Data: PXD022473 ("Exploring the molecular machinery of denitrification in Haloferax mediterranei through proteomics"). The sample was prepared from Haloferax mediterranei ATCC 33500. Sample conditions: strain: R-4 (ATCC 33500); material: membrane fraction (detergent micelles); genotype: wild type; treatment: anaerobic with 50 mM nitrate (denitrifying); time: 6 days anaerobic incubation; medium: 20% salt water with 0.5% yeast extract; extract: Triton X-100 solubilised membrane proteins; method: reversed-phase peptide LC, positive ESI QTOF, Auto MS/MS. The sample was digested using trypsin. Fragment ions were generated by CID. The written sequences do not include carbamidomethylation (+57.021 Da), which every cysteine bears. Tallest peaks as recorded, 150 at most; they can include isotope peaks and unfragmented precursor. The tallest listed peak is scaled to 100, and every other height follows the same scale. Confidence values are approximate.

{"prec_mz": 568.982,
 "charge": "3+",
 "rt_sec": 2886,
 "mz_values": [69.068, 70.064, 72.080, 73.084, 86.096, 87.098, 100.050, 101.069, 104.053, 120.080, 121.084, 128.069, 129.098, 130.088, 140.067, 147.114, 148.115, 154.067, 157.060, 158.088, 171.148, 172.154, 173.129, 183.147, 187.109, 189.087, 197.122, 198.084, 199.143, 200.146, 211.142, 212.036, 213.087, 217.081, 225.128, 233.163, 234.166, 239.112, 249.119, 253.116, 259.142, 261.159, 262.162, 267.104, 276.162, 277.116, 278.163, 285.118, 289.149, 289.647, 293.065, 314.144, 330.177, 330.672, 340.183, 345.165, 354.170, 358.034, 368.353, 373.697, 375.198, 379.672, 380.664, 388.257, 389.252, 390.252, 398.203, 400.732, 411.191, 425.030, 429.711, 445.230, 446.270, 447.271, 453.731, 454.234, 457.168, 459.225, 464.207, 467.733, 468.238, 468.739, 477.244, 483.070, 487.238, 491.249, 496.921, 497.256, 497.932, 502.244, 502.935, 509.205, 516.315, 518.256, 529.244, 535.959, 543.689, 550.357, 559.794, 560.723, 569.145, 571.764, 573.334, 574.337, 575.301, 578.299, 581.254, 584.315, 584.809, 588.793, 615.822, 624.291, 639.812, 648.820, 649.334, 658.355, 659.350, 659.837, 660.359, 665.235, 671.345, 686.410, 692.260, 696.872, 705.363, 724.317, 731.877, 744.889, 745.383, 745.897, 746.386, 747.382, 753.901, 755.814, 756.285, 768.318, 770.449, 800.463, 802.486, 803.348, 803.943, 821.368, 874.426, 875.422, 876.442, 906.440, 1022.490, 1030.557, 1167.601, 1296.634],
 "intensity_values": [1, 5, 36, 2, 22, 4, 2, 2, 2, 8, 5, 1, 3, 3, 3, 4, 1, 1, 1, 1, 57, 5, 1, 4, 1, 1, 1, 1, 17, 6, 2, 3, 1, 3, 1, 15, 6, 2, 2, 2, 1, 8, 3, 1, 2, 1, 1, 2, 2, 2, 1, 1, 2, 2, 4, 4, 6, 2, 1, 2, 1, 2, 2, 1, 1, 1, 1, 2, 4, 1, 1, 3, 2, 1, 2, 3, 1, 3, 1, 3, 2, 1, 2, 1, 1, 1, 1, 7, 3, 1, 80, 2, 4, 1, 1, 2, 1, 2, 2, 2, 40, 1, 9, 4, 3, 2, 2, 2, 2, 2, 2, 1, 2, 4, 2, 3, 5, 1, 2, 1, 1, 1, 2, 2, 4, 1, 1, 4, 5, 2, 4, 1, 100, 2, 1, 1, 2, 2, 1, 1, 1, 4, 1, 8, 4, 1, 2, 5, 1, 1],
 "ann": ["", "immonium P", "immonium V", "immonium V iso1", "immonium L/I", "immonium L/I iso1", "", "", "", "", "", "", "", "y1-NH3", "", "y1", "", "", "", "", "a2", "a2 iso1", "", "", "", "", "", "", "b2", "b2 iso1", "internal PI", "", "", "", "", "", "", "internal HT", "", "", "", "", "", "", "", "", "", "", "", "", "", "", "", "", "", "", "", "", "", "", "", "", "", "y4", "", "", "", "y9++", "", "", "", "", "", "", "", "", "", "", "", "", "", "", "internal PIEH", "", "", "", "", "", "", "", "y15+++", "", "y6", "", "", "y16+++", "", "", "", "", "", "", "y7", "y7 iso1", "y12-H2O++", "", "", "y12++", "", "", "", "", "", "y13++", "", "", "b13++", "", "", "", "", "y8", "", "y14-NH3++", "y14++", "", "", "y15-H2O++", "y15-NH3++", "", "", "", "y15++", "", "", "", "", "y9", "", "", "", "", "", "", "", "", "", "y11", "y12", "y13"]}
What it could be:
- VVPIEHTENLGAGGAIK, 0.99
Monoisotopic mass: 1703.9206 Da | Matched intensity: 59% | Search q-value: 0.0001 | From protein: Dolichyl-phosphate beta-D-mannosyltransferase (wcaA, I3R6H5) | Precursor neutral mass: 1703.924 Da | Residues whose order the peaks leave open: T7-E8, A12-G13, G14-I16
Probably mixed in: LFESPDGITR/2 at m/z 567.79, with b2 (261.159); y3 (389.252); y4 (446.270); y6 (658.355); y8 (874.426)